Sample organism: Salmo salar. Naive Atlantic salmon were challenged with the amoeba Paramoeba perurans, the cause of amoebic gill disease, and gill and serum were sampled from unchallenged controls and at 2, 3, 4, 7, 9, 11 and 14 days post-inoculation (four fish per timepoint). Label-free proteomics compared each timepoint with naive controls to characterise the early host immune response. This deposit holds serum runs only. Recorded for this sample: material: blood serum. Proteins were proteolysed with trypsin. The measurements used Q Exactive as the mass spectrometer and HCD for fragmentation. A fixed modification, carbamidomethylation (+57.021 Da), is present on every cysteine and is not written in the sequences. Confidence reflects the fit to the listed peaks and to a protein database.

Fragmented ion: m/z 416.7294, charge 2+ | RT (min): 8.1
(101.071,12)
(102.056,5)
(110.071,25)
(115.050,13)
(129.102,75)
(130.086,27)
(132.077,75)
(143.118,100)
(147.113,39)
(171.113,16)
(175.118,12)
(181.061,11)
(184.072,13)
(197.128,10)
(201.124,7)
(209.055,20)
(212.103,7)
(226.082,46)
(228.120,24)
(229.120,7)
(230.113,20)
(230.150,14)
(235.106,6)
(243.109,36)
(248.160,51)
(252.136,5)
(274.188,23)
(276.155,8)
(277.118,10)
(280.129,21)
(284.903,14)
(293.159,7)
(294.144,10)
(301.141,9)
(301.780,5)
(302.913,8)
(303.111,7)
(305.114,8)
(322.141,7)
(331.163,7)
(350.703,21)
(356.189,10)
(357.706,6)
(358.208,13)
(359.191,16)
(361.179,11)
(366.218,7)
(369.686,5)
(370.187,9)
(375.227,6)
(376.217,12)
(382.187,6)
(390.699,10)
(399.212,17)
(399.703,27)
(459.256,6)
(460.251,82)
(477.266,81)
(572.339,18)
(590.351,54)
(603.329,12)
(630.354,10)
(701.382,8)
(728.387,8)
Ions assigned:
* 147.113 = y(1) +K
* 248.160 = y(2) +T
* 376.217 = y(3) +Q
* 477.266 = y(4) +T
* 590.351 = y(5) +L
* 243.109 = b(2) +NQ
* 356.189 = b(3) +L
* 129.102 = y(1)-H2O
* 130.086 = y(1)-NH3
* 230.150 = y(2)-H2O
* 358.208 = y(3)-H2O
* 359.191 = y(3)-NH3
* 459.256 = y(4)-H2O
* 572.339 = y(5)-H2O
* 701.382 = y(6)-NH3
* 350.703 = y(6)-H2O(2+)
* 226.082 = b(2)-NH3
* 331.163 = int(TQT)
* 101.071 = imm Q
Suggested sequence: NQLTQTK
Confidence in the match: 99%
Modifications: none
Formula: C34H61N11O13
Monoisotopic mass: 831.4450 Da
Error: -0.9 ppm
Intensity explained: 43%
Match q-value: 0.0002
Organism: Salmo salar
Order not shown by the fragments: N1-Q2